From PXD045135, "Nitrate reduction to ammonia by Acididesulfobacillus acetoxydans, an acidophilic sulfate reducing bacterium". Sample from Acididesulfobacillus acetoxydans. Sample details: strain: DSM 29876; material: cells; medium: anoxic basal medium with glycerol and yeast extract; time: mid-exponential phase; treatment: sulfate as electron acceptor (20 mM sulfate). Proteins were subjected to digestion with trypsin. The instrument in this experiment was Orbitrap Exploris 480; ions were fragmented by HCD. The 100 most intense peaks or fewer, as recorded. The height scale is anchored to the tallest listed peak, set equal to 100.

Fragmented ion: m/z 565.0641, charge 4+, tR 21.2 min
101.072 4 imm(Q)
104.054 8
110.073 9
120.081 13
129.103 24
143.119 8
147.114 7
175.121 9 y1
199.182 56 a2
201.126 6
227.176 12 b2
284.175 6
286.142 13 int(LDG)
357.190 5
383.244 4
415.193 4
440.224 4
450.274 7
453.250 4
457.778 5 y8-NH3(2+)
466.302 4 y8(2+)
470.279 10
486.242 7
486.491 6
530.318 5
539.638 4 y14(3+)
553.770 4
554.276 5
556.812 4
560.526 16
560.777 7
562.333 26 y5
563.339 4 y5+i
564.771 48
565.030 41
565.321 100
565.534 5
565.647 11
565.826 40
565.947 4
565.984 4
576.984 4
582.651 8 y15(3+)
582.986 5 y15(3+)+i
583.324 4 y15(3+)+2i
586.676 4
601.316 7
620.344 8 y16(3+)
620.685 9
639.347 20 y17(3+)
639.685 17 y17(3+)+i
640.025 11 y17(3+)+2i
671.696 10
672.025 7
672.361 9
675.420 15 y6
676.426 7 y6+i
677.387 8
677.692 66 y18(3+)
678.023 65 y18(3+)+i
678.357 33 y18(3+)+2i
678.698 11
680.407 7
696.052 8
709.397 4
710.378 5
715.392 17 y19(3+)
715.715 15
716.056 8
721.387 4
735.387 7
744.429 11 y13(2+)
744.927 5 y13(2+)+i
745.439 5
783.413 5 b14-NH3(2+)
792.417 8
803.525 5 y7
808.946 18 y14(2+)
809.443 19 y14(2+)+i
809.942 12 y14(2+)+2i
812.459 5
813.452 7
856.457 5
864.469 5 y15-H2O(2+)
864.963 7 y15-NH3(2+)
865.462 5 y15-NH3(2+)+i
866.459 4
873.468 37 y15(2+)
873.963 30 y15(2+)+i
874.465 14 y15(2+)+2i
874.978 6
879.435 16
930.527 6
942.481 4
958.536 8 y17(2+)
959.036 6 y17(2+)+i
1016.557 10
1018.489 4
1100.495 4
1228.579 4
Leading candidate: LLDGLEEEARAEQKIGTTKR [99%]
PTMs: none | Formula: C95H165N29O34 | Cleavages seen: 12 of 19 | Observed mass: 2256.227 Da
Apparently also in the isolation window: KNNLMSQSDFFVHK, charge 3, m/z 565.62; its peaks: y1 147.114, y2 284.175, b3 357.190, y3 383.244, b4 470.279, y4 530.318, b5 601.316, y5 677.387, y6 792.417